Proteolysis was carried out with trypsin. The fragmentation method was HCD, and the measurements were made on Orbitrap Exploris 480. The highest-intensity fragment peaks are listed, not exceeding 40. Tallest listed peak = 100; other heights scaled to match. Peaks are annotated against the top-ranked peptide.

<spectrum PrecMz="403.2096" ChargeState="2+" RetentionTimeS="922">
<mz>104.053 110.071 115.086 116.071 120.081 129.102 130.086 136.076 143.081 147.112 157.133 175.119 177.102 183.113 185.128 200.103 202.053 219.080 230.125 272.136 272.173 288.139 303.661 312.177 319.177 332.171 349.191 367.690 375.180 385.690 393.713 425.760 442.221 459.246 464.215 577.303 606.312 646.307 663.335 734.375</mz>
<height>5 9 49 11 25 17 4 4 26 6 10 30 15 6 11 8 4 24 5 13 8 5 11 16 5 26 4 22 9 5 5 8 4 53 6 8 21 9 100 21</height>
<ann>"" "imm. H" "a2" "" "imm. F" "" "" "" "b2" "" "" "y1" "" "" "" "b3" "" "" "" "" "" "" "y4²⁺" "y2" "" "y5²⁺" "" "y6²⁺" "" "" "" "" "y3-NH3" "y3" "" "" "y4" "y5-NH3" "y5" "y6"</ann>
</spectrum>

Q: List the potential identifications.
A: {"AAGFFHR": "very strong"}

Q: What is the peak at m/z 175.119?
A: Peak at m/z 175.119, assigned y1: the last residue (R), charge 1+.